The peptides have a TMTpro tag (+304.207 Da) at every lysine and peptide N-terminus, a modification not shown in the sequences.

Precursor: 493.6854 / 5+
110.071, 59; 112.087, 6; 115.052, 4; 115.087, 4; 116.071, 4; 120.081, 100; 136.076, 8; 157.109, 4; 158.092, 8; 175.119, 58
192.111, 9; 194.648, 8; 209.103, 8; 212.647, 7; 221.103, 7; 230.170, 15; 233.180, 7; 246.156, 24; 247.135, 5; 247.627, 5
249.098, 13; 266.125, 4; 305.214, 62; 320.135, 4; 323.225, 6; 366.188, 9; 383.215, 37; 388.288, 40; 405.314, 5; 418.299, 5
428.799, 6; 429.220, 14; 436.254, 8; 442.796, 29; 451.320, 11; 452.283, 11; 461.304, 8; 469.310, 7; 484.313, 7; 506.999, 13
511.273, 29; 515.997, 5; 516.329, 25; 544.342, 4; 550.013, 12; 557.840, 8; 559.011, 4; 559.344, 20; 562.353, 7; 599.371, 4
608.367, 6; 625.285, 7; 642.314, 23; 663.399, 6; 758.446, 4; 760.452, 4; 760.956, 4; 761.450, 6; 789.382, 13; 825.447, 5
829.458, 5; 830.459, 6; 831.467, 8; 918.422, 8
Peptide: FKTEKEFMQHAR
How sure: 99%
Modifications: only the fixed ones | Elemental formula: C93[13C]21H181N23[15N]6O28S | Calculated monoisotopic mass: 2463.3878 Da | Matched intensity: 68% | Backbone bonds with an ion: 10 of 11 | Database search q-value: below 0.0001 | Protein: Large ribosomal subunit protein mL45 (MRPL45, Q9BRJ2) | Residues: 50-61 | Organism: Homo sapiens
Ion assignments: {"imm(H)": 110.07, "imm(R-NH3)": 112.09, "imm(F)": 120.08, "y1-H2O": 157.11, "y1-NH3": 158.09, "y1": 175.12, "y3++": 192.11, "int HA": 209.10, "y2": 246.16, "y4-NH3++": 247.63, "int QH": 266.13, "cleaved tag": 305.21, "y3-NH3": 366.19, "y3": 383.22, "b2++": 442.80, "b1": 452.28, "b3-H2O++": 484.31, "y4": 511.27, "b5+++": 516.33, "int EK-H2O": 544.34, "b4++": 557.84, "b6+++": 559.34, "int EK": 562.35, "b7+++": 608.37, "y5-NH3": 625.29, "y5": 642.31, "int KTE": 663.40, "y6": 789.38, "y7": 918.42}

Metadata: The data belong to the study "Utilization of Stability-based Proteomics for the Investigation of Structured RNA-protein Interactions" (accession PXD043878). Organism of origin: Homo sapiens. Conditions of this sample: strain: LNCaP; material: nuclear lysate. The protease used was trypsin. MS2 spectra: HCD, acquired on Orbitrap Exploris 480.